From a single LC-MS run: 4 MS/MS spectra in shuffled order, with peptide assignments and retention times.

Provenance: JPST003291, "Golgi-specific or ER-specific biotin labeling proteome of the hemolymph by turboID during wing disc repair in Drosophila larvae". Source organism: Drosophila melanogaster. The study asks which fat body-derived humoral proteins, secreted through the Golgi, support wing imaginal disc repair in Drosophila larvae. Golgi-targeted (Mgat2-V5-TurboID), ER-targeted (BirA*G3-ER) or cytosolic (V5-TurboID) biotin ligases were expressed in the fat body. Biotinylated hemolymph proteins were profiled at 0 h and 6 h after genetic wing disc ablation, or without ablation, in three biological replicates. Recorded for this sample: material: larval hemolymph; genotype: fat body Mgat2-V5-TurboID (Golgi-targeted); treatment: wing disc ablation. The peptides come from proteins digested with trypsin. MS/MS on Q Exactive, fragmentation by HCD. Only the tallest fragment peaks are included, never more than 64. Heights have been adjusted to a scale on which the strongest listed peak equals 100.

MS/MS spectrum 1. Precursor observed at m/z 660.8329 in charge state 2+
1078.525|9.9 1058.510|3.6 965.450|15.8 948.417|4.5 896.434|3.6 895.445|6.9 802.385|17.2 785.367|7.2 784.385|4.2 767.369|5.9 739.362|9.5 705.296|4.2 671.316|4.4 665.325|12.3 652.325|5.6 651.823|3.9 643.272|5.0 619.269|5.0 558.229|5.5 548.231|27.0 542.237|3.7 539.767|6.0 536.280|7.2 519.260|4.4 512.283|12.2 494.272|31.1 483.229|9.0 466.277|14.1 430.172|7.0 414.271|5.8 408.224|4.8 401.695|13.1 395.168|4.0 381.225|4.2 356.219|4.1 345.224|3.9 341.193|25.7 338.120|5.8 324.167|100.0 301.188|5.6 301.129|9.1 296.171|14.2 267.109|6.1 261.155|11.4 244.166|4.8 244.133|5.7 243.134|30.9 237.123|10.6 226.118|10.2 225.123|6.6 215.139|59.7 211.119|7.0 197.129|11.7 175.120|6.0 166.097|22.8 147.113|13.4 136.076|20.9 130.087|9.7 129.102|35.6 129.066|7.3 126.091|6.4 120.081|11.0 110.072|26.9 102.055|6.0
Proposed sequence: EIIYHEQFNK
Confidence: 99%
Fragment assignments:
mz,ion
147.11,y1
261.16,y2
408.22,y3
536.28,y4
665.33,y5
802.39,y6
401.70,y6^2
965.45,y7
483.23,y7^2
1078.53,y8
539.77,y8^2
243.13,b2
356.22,b3
129.10,y1-H2O
130.09,y1-NH3
519.26,y4-NH3
785.37,y6-NH3
948.42,y7-NH3
225.12,b2-H2O
767.37,b6-H2O
102.06,a1
215.14,a2
651.82,precursor-H2O^2
652.33,precursor-NH3^2
267.11,internal-HE
301.13,internal-YH
395.17,internal-HEQ
430.17,internal-YHE
542.24,internal-HEQF
558.23,internal-YHEQ
110.07,H immonium
120.08,F immonium
136.08,Y immonium
RT: 17.8 min

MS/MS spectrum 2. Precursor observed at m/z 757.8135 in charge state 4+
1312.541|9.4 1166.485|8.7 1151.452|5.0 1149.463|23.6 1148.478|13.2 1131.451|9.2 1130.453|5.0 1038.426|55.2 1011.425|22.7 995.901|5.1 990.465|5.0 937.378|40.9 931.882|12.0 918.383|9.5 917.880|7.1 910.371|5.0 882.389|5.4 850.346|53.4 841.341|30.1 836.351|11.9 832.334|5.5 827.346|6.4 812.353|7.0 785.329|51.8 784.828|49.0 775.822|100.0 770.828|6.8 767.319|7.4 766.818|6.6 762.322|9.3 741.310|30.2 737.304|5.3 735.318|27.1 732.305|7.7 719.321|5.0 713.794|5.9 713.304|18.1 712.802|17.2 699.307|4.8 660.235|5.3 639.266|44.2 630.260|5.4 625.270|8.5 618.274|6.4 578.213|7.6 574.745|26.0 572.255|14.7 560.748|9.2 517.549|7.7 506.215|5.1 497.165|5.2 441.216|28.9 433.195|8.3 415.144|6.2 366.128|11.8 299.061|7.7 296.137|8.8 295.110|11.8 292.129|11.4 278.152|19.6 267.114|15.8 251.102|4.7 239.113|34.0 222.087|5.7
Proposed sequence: THGHGQTYEHEFGSMYQTSDYMYMK
Confidence: 99%
Fragment assignments:
mz,ion
278.15,y2
441.22,y3
572.26,y4
735.32,y5
850.35,y6
937.38,y7
1038.43,y8
1166.49,y9
239.11,b2
296.14,b3
433.20,b4
618.27,b6
719.32,b7
882.39,b8
1011.43,b9
506.22,b9^2
1148.48,b10
574.75,b10^2
639.27,b11^2
712.80,b12^2
741.31,b13^2
784.83,b14^2
931.88,b16^2
995.90,b17^2
832.33,y6-H2O
1149.46,y9-NH3
1131.45,b10-NH3
630.26,b11-H2O^2
732.31,b13-H2O^2
775.82,b14-H2O^2
841.34,b15-H2O^2
267.11,internal-MY-CO
292.13,internal-YQ
295.11,internal-MY
366.13,internal-SDY
713.30,b12^2 isotope
785.33,b14^2 isotope
RT: 28.7 min

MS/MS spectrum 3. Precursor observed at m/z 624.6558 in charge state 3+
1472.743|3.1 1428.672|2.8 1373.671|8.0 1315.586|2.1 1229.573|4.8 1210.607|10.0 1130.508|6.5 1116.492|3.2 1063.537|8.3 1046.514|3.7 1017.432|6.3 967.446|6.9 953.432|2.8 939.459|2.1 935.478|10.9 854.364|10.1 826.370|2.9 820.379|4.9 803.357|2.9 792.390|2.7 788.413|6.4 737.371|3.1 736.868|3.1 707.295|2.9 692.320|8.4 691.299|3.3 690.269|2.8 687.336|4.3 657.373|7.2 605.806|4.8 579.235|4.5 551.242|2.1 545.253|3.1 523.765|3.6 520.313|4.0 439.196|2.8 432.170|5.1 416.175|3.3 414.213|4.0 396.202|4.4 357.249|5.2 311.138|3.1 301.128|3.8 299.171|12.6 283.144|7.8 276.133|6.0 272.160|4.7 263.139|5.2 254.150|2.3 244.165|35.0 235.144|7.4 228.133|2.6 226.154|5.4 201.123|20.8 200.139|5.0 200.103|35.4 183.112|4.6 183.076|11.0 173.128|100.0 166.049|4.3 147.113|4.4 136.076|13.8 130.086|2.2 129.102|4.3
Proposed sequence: SIAQVYFQFMHYLPK
Confidence: 99%
Fragment assignments:
mz,ion
147.11,y1
244.17,y2
357.25,y3
520.31,y4
657.37,y5
788.41,y6
935.48,y7
1063.54,y8
1210.61,y9
605.81,y9^2
1373.67,y10
687.34,y10^2
1472.74,y11
736.87,y11^2
201.12,b2
272.16,b3
129.10,y1-H2O
130.09,y1-NH3
226.15,y2-H2O
1046.51,y8-NH3
523.77,y8-NH3^2
183.11,b2-H2O
254.15,b3-H2O
792.39,b7-NH3
173.13,a2
200.10,internal-AQ
200.14,internal-QV-CO
228.13,internal-QV
235.14,internal-VY-CO
263.14,internal-VY
276.13,internal-FQ
283.14,internal-YF-CO
299.17,internal-AQV
301.13,internal-HY
311.14,internal-YF
414.21,internal-HYL
416.18,internal-FMH
432.17,internal-MHY
439.20,internal-YFQ
545.25,internal-MHYL
579.24,internal-FMHY
136.08,Y immonium
737.37,y11^2 isotope
RT: 55.8 min

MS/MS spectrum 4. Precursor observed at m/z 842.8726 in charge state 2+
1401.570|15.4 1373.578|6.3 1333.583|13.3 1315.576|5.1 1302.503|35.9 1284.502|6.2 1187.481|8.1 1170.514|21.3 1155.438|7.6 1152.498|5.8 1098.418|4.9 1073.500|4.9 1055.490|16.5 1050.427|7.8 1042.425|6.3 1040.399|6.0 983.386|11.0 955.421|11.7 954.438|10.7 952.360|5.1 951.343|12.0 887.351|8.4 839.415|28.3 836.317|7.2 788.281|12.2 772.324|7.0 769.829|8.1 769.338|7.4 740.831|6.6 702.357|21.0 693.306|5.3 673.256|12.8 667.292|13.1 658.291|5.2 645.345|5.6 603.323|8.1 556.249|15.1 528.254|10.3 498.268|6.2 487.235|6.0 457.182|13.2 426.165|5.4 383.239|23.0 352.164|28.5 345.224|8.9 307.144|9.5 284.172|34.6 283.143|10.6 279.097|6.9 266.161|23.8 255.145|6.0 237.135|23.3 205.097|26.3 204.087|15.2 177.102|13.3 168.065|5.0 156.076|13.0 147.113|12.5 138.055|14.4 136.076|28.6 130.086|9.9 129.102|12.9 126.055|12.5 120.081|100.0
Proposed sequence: FGFYDTDHGFDVHK
Confidence: 99%
Fragment assignments:
mz,ion
147.11,y1
284.17,y2
383.24,y3
498.27,y4
645.35,y5
702.36,y6
839.42,y7
954.44,y8
1055.49,y9
528.25,y9^2
1170.51,y10
1333.58,y11
667.29,y11^2
740.83,y12^2
769.34,y13^2
205.10,b2
352.16,b3
983.39,b8
1040.40,b9
1187.48,b10
1302.50,b11
1401.57,b12
769.83,b13^2
129.10,y1-H2O
130.09,y1-NH3
266.16,y2-H2O
1152.50,y10-H2O
1315.58,y11-H2O
658.29,y11-H2O^2
1284.50,b11-H2O
177.10,a2
1373.58,a12
237.14,internal-VH
279.10,internal-YD
426.17,internal-FYD
457.18,internal-DHGF
120.08,F immonium
136.08,Y immonium
RT: 28.9 min